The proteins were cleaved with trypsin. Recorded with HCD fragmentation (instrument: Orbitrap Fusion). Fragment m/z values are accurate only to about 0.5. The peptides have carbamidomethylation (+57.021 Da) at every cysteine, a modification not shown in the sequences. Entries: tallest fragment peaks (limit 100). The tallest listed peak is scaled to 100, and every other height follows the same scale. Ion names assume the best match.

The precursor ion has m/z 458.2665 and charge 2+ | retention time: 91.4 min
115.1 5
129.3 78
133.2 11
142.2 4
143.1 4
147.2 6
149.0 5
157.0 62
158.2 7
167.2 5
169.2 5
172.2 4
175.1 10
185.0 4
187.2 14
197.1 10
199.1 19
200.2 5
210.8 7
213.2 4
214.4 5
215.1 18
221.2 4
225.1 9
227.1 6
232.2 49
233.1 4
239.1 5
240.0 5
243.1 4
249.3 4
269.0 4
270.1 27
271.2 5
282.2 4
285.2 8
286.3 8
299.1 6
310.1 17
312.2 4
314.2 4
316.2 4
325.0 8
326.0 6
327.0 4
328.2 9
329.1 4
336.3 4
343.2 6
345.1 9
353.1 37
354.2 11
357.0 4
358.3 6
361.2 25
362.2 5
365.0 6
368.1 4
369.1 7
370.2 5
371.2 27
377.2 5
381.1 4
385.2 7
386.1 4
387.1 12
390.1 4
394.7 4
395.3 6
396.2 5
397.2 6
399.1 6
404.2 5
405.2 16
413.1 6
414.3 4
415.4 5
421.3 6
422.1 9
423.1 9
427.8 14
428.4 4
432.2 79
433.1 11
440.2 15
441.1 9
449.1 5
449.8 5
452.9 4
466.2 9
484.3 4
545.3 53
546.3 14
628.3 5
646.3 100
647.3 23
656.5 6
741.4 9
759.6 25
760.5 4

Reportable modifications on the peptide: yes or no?
Yes, the peptide carries carbamylation on the N-terminus.

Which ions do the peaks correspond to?
a1 = 129.3, b1 = 157.0, y1 = 175.1, y2-NH3 = 215.1, y2 = 232.2, b2 = 270.1, b3-H2O = 353.1, b3-H2O 13C = 354.2, y3 = 361.2, y3 13C = 362.2, b3 = 371.2, y4 = 432.2, y4 13C = 433.1, b4 = 484.3, y5 = 545.3, y5 13C = 546.3, y6-H2O = 628.3, y6 = 646.3, y6 13C = 647.3, b7 = 741.4, y7 = 759.6, y7 13C = 760.5

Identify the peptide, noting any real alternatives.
{"[Carbamyl]-LLTLAEGR": "90%"}

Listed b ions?
b1, b2, b3, b4 and b7.

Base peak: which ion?
The identity of the m/z 646.3 peak is y6: the last 6 residues (TLAEGR), charge 1+.